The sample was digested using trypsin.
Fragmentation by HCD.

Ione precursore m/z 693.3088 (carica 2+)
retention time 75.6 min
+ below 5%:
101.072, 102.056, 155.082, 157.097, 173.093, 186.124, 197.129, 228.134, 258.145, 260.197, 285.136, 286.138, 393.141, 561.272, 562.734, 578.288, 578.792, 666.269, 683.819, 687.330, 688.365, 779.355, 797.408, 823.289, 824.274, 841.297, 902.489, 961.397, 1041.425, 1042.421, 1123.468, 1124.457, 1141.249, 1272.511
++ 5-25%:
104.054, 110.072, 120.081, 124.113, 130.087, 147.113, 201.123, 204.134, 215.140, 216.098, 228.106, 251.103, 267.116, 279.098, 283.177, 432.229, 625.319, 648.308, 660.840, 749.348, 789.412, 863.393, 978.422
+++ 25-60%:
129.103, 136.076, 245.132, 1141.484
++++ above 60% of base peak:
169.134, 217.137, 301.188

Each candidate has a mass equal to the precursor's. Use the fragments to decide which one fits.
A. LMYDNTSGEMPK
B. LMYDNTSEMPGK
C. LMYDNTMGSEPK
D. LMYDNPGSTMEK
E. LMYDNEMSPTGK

LMYDNTSEMPGK, choice B.

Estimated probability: 99%
Labelled peaks:
  147.11 y1 +K
  204.13 y2 +G
  301.19 y3 +P
  432.23 y4 +M
  561.27 y5 +E
  648.31 y6 +S
  749.35 y7 +T
  863.39 y8 +N
  978.42 y9 +D
  1141.48 y10 +Y
  245.13 b2 +LM
  129.10 y1-H2O
  130.09 y1-NH3
  186.12 y2-H2O
  283.18 y3-H2O
  961.40 y9-NH3
  1123.47 y10-H2O
  1124.46 y10-NH3
  562.73 y10-NH3++
  217.14 a2
  155.08 internal-PG
  216.10 internal-NT
  251.10 internal-YD-CO
  279.10 internal-YD
  393.14 internal-YDN
  102.06 immonium E
  104.05 immonium M
  136.08 immonium Y